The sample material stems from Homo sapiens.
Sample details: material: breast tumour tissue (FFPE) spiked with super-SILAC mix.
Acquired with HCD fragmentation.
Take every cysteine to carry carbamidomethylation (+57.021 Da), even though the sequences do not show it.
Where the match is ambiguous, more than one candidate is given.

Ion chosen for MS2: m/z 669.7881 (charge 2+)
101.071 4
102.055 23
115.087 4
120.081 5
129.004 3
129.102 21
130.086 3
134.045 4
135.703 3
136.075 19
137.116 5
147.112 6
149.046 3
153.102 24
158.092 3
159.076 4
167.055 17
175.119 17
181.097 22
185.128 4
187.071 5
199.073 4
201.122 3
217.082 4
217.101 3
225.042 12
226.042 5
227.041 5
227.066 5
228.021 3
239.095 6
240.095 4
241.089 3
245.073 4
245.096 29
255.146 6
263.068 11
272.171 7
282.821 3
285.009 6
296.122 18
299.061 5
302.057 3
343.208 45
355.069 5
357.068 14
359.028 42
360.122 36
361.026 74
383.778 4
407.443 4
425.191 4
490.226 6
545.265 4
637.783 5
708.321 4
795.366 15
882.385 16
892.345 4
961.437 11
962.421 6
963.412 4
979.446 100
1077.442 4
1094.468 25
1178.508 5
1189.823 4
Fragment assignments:
136.075  Imm-Y
158.092  y(1)-NH3
159.076  internal-DA-CO
175.119  y(1)
181.097  b(2)-CH4SO
187.071  internal-DA
217.101  a(2)
245.096  b(2)
255.146  y(2)-NH3
263.068  internal-M[+15.9949]D
272.171  y(2)
296.122  b(3)-CH4SO
343.208  y(3)
360.122  b(3)
490.226  y(9) 2+
545.265  y(5)
637.783  parent-CH4SO 2+
708.321  y(6)
795.366  y(7)
882.385  y(8)
961.437  y(9)-H2O
962.421  y(9)-NH3
979.446  y(9)
1077.442  y(10)-NH3
1094.468  y(10)
Candidate sequences:
1. PM[+15.9949]DPSSYSDAPR (99%)
PTMs: oxidation on M2 | Chemical formula: C55H83N15O22S | Mass error: +4.4 ppm | Matched intensity: 54% | Protein match: Polyglutamine-binding protein 1 (PQBP1, O60828) | Taxon: Homo sapiens | Precursor neutral mass: 1337.562 Da | Stretches of unproven order: P1-M2, S8-D9